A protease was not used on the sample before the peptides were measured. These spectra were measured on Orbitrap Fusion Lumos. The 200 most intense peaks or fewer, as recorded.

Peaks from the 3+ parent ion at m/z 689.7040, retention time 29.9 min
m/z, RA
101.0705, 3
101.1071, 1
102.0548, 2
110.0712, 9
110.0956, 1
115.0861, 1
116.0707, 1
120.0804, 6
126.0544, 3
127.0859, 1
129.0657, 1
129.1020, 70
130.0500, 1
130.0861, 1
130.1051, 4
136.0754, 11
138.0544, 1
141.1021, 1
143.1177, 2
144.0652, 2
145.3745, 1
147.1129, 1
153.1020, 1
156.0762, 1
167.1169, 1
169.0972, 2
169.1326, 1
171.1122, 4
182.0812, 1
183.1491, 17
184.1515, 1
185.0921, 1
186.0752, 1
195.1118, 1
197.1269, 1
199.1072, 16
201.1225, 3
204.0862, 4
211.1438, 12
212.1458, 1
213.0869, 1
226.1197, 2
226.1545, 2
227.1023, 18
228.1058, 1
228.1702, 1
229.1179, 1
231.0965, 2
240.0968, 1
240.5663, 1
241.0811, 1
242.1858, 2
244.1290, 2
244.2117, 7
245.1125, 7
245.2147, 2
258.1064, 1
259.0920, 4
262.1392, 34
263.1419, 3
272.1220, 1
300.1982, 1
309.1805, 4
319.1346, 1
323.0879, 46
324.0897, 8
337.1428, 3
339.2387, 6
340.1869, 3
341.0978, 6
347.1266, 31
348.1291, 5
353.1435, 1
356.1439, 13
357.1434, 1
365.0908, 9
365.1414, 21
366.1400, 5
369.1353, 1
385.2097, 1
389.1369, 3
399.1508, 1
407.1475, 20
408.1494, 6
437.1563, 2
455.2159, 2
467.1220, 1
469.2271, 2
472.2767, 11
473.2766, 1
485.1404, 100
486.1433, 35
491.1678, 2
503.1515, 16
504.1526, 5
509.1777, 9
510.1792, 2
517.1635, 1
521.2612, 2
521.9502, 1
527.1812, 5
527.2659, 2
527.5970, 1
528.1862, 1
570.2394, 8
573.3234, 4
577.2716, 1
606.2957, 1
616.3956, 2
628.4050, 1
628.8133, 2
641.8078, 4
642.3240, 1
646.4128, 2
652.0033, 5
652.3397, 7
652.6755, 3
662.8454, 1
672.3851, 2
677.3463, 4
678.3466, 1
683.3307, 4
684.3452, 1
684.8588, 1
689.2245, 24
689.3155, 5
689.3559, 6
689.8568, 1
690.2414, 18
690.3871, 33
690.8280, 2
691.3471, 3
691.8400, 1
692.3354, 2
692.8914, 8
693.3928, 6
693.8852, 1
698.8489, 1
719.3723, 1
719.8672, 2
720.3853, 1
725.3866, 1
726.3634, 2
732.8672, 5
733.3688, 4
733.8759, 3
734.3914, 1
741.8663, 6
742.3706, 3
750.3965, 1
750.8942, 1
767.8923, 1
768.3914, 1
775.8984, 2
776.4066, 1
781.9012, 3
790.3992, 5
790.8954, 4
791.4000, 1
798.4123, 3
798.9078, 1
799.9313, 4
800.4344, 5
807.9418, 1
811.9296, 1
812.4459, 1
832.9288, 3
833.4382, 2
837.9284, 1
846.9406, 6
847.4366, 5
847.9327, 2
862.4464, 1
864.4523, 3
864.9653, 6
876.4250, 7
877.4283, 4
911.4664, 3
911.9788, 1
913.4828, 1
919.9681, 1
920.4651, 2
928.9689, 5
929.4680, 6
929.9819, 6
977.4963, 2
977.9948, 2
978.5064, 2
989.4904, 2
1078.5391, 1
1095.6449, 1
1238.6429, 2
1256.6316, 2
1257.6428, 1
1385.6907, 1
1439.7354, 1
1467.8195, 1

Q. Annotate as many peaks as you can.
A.
262.1392: y_2 +KD
472.2767: y_4 +PI
573.3234: y_5 +T
672.3851: y_6 +V
800.4344: y_8 +GA
692.8914: y_12^2
750.3965: y_13^2 +D
799.9313: y_14^2 +V
864.4523: y_15^2 +E
928.9689: y_16^2 +E
977.4963: y_17^2 +P
652.0033: y_17^3
211.1438: b_2 +LP
340.1869: b_3 +E
469.2271: b_4 +E
683.3307: b_6 +VD
662.8454: b_11^2
798.4123: b_14^2 +AVT
846.9406: b_15^2 +P
244.1290: y_2-H2O
245.1125: y_2-NH3
919.9681: y_16-H2O^2
920.4651: y_16-NH3^2
837.9284: b_15-H2O^2
183.1491: a_2
101.1071: Imm-K
102.0548: Imm-E
184.1515: a_2 13C
212.1458: b_2 13C
263.1419: y_2 13C
473.2766: y_4 13C
652.3397: y_17^3 13C
652.6755: y_17^3 13C2
693.3928: y_12^2 13C
750.8942: y_13^2 13C
798.9078: b_14^2 13C
847.4366: b_15^2 13C
847.9327: b_15^2 13C2
929.4680: y_16^2 13C
977.9948: y_17^2 13C

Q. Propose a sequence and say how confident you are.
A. LPEEVDWRNKGAVTPIKD, 0.99